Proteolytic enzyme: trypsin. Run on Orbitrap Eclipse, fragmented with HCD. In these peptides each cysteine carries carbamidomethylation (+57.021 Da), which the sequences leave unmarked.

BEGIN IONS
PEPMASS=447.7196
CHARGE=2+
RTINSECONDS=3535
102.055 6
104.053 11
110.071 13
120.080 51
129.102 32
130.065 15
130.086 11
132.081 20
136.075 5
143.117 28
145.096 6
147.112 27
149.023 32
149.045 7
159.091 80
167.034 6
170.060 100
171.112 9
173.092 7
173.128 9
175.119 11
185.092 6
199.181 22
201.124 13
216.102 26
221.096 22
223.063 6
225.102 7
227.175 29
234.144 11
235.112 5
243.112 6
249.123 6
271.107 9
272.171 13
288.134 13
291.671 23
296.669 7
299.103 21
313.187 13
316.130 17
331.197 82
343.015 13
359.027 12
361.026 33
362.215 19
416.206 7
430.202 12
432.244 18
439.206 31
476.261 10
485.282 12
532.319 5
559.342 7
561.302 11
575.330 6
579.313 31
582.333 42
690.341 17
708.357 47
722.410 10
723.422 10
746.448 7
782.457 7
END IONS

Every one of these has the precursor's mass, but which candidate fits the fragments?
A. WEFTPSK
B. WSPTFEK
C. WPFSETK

Option A: WEFTPSK. Match counts for b and y ions: 7 for A, 2 for B and 2 for C.

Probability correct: 99%
Labelled peaks:
331.197: y3
159.091: Imm-W
120.080: Imm-F
708.357: y6
129.102: y1-18
579.313: y5
439.206: parent-17^2
147.112: y1
432.244: y4
690.341: y6-18
316.130: b2
288.134: a2
313.187: y3-18
561.302: y5-18
130.086: y1-17
234.144: y2
102.055: Imm-E